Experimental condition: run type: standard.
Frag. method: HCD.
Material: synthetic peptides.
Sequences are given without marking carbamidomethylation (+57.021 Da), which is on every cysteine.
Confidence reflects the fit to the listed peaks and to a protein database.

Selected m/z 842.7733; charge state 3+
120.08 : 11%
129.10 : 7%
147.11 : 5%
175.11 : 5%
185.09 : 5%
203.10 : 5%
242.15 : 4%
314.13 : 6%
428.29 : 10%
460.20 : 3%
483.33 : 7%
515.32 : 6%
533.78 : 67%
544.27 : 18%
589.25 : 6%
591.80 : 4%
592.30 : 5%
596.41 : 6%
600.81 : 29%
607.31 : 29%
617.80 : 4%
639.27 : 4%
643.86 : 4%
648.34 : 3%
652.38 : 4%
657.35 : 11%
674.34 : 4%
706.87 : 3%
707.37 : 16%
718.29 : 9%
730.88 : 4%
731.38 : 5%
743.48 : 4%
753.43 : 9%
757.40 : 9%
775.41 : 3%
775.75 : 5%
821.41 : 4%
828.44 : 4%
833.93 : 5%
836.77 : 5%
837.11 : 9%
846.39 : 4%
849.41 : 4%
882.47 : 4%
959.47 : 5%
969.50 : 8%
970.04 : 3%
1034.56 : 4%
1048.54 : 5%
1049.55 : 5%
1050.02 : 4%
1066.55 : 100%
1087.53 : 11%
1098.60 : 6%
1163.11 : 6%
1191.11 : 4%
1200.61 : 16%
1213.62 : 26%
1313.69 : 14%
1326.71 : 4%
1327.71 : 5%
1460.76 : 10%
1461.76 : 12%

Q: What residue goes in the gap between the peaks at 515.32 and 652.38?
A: The spacing of 137.06 matches histidine (H), whose residue mass is 137.06.

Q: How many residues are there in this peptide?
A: Length: 22 residues.

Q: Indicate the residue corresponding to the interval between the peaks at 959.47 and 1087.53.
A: It works out to 128.06, which fits glutamine (Q) (residue mass 128.06).

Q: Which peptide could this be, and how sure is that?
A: TTEQEEKLQLLFPSETHSPLAK (confidence 99%)

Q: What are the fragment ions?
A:
immonium F	120.08
y1-H2O	129.10
y1	147.11
a2	175.11
b2-H2O	185.09
b2	203.10
int LQ	242.15
b3-H2O	314.13
y4	428.29
b4	460.20
int KLQL	483.33
y5	515.32
y10++	533.78
b9++	544.27
b5	589.25
b10-H2O++	591.80
b10-H2O++ isotope	592.30
b10++	600.81
y11++	607.31
int PSETHS	639.27
b11-H2O++	648.34
y6	652.38
b11++	657.35
b6	718.29
b12++	730.88
b12++ isotope	731.38
y7	753.43
y20+++	775.41
y20+++ isotope	775.75
precursor-H2O+++	836.77
precursor-H2O+++ isotope	837.11
b7	846.39
y8	882.47
b8	959.47
y9	969.50
y10-H2O	1048.54
y10-H2O isotope	1049.55
b18++	1050.02
y10	1066.55
b9	1087.53
b10	1200.61
y11	1213.62
b11	1313.69
y12	1326.71
y12 isotope	1327.71
b12	1460.76
b12 isotope	1461.76